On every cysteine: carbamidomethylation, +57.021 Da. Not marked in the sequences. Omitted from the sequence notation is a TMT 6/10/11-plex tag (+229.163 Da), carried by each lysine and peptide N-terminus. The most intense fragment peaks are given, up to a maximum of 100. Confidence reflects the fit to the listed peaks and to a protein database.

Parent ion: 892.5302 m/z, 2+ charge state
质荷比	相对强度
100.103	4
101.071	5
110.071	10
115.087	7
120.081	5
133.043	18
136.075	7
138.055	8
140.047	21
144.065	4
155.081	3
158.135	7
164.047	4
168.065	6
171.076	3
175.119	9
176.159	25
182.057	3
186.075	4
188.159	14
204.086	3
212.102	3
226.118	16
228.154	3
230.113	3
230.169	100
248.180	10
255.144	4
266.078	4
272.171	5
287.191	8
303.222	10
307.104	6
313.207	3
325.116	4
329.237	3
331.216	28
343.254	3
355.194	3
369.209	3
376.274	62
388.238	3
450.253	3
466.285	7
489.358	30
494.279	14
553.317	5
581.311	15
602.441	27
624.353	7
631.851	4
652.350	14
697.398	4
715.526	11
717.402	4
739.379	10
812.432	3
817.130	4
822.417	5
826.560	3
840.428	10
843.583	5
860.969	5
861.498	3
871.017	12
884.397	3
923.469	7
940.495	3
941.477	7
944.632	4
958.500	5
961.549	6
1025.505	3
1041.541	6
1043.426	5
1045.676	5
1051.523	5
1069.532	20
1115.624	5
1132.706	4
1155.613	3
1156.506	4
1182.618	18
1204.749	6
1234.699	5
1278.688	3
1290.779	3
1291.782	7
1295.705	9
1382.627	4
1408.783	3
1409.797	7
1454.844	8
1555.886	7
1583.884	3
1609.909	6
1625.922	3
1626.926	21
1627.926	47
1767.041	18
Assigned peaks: y1 +K = 376.274, y2 +L = 489.358, y3 +L = 602.441, y4 +I = 715.526, y5 +Q = 843.583, y6 +T = 944.632, y7 +T = 1045.676, y8 +S = 1132.706, y10 +SA = 1290.779, b1 +T = 331.216, b2 +Y = 494.279, b3 +S = 581.311, b4 +A = 652.350, b5 +S = 739.379, b6 +T = 840.428, b7 +T = 941.477, b8 +Q = 1069.532, b9 +I = 1182.618, b10 +L = 1295.705, b11 +L = 1408.783, y5-NH3 = 826.560, b6-H2O = 822.417, b7-H2O = 923.469, b8-H2O = 1051.523, a1 = 303.222, a2 = 466.285, a3 = 553.317, a4 = 624.353, a6 = 812.432, a8 = 1041.541, imm(Q) = 101.071, imm(Y) = 136.075, intact tag = 230.169
Call: TYSASTTQILLK (confidence 99%)
PTMs: only the fixed ones | Chemical formula: C75[13C]8H140N16[15N]2O24 | Theoretical neutral mass: 1783.0497 Da | Precursor error: -2.2 ppm | Protein match: Importin N-terminal domain-containing protein (NEMVEDRAFT_v1g177781, A7RH01) | Residues the ladder does not order: none

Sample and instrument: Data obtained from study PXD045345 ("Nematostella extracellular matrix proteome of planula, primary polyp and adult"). The sample derives from Nematostella vectensis. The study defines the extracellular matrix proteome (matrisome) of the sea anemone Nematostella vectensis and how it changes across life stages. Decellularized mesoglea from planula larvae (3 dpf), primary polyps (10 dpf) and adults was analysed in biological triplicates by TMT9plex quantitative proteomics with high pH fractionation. Conditions of this sample: material: decellularized mesoglea (extracellular matrix). Digestion protease: trypsin. Instrument for these spectra: Q Exactive.